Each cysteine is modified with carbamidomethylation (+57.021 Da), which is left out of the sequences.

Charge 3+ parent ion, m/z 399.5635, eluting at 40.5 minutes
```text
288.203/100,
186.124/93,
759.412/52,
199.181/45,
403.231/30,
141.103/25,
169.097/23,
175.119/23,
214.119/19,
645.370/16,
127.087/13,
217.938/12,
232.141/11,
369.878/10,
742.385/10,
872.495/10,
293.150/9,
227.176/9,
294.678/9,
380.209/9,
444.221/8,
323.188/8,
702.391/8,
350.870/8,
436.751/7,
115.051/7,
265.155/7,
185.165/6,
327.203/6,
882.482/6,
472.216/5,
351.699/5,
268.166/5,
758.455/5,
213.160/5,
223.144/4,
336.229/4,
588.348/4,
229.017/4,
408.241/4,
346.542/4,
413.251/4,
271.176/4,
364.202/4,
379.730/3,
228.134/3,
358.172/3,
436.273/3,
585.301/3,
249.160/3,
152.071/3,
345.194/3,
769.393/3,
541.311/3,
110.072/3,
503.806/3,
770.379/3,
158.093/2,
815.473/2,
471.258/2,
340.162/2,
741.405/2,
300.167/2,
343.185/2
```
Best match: K(gg)GIQVLPDGR, probability 0.90
Precursor error: +1.1 ppm; Cleavages seen: 6 of 9; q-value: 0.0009; From protein: CCR4-NOT transcription complex subunit 2 (CNOT2, Q9NZN8); Position in protein: 333-342; Species: Homo sapiens
Ions assigned:
175.119	y1
232.141	y2
444.221	y4
413.251	b3
541.311	b4
158.093	y1-NH3
300.167	b2

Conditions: In terms of species, the sample is from Homo sapiens. Experimental condition: strain: U2OS; material: cells; treatment: MG132 (proteasome inhibitor); dose: 10 µM; time: 4 h; medium: DMEM with 10% fetal bovine serum; extract: diGly (K-ε-GG) antibody enrichment; fraction: pool P2. Proteins were subjected to digestion with trypsin. How were the spectra acquired? On Q Exactive, using HCD.